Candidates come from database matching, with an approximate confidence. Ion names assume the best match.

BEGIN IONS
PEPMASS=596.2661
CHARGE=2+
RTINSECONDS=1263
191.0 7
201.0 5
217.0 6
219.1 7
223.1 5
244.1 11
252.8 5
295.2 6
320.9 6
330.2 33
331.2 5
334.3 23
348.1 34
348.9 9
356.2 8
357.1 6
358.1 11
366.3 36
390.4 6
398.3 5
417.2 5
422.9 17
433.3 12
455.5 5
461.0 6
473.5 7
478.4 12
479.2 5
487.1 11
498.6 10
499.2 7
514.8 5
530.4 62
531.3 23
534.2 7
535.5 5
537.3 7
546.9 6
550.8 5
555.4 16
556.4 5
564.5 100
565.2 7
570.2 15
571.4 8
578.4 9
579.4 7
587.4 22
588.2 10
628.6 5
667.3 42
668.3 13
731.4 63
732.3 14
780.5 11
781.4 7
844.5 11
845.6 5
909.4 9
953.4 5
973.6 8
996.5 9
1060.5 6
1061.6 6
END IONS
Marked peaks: 390.4 is y3 +SQR | 537.3 is y4 +M[Oxidation] | 731.4 is y6 +HG | 366.3 is y6(2+) | 844.5 is y7 +I | 422.9 is y7(2+) | 973.6 is y8 +E | 487.1 is y8(2+) | 1060.5 is y9 +S | 219.1 is b2 +MS | 348.1 is b3 +E | 478.4 is y8-18(2+) | 330.2 is b3-18 | 191.0 is a2 | 433.3 is a4 | 587.4 is precursor-18(2+) | 732.3 is y6+i | 845.6 is y7+i
Peptide call: MSEIHGM[Oxidation]SQR [near certain, 99%]
Molecular formula: C46H78N16O17S2 | Monoisotopic mass: 1190.5172 Da | Error: +0.4 ppm | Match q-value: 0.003 | Measured neutral mass: 1190.518 Da | Residues the ladder does not order: H5-G6, S8-R10

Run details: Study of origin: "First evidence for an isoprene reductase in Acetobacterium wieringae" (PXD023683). The sample: organism: enrichment culture (Acetobacterium wieringae and Comamonas sp.); material: cells; medium: H2/bicarbonate minimal medium; treatment: isoprene; time: 10 days. Protease for the digest: trypsin. Which instrument and fragmentation? Orbitrap Fusion Lumos and HCD. The fragment scans are low resolution (about ±0.5 m/z).